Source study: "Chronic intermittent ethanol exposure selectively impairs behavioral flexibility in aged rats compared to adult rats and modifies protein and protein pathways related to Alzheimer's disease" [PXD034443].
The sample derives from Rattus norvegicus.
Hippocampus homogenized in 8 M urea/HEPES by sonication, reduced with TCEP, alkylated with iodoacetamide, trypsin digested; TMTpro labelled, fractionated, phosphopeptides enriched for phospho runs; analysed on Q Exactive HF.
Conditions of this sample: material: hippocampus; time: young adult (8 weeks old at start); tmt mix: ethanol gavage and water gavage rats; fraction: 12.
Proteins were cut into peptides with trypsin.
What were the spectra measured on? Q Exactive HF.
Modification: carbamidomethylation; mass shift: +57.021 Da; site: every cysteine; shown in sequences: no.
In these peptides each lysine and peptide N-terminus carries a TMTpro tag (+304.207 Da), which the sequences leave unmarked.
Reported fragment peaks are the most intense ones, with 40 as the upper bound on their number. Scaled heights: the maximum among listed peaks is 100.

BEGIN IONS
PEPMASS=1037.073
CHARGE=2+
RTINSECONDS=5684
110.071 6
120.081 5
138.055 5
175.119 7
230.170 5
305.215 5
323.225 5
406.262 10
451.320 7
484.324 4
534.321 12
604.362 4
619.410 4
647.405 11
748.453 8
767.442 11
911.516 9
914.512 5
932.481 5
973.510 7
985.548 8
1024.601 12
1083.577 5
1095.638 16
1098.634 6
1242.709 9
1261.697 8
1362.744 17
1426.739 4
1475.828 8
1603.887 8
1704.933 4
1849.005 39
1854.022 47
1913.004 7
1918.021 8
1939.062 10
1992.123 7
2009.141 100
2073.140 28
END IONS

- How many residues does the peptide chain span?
  Number of residues: 15.

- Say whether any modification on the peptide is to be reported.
  Yes, the peptide bears oxidation on M12.

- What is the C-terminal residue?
  R = arginine.

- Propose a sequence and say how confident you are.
  TQITYLAFPGEM[Oxidation]LLR
Estimated probability: 99%

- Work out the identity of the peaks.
  imm(F) at 120.081, y1 at 175.119, intact tag at 305.215, b1 at 406.262, y4-64 at 484.324, b2 at 534.321, a3 at 619.410, b3 at 647.405, b4 at 748.453, y7-64 at 767.442, b5 at 911.516, y8-64 at 914.512, y9-64 at 985.548, b6 at 1024.601, b7 at 1095.638, y10-64 at 1098.634, b8 at 1242.709, y11-64 at 1261.697, y12-64 at 1362.744, y12 at 1426.739, y13-64 at 1475.828, y14-64 at 1603.887, parent at 2073.140

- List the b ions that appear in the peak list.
  b1, b2, b3, b4, b5, b6, b7 and b8.

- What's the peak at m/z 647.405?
  For m/z 647.405, the assignment is b3: the first 3 residues (TQI), charge 1+.